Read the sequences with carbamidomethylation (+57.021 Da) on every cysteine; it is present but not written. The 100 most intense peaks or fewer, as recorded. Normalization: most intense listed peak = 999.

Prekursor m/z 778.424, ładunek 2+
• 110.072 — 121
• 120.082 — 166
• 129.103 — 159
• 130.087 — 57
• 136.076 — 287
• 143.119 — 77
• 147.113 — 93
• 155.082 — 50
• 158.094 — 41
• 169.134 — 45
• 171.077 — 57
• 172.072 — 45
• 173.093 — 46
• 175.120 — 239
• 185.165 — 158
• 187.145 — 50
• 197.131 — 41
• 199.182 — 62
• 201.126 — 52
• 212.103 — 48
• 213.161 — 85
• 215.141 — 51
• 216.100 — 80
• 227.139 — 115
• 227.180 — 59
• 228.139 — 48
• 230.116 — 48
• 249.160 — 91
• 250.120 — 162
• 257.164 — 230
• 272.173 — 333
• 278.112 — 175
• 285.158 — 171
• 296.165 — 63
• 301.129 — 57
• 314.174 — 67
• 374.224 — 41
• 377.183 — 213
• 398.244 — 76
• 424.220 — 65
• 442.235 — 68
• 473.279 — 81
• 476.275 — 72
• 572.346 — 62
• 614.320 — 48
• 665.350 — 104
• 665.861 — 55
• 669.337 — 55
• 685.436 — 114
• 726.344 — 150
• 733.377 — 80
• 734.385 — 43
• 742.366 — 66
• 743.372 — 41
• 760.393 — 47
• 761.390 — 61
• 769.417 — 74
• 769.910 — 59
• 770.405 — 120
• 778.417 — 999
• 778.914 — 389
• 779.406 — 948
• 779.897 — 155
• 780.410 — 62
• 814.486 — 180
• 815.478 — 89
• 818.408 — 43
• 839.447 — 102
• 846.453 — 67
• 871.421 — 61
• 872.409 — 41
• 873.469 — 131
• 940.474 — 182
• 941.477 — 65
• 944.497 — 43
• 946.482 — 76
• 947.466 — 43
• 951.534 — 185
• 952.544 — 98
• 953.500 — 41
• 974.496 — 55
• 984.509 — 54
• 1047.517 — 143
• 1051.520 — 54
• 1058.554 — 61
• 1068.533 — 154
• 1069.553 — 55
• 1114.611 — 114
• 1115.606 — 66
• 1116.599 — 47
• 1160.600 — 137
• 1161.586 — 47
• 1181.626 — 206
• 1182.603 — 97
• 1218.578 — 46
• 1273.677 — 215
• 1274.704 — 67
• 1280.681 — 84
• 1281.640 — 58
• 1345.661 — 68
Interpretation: [Formyl]-VVSQYHELVVQAR 80%
Neutral mass: 1554.833 Da
Matched peaks:
y1 175.120
y4 473.279
y5 572.346
y6 685.436
y7 814.486
y8 951.534
y8(2+) 476.275
y9 1114.611
y11(2+) 665.350
b2 227.139
b3 314.174
b4 442.235
b6 742.366
b10 1182.603
y1-NH3 158.094
b3-H2O 296.165
b4-H2O 424.220
precursor-H2O(2+) 769.417
precursor(2+) 778.417
internal-VVQA 398.244
immonium H 110.072
immonium Y 136.076
b6+i 743.372
precursor(2+)+i 778.914
y8+i 952.544
y9+i 1115.606

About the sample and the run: The material is from Homo sapiens. Recorded for this sample: material: kidney biopsy, formalin-fixed paraffin-embedded; clinical group: focal segmental glomerulosclerosis (children). Proteolytic enzyme: trypsin. Peptides were fragmented with HCD and the spectra were recorded on Q Exactive HF.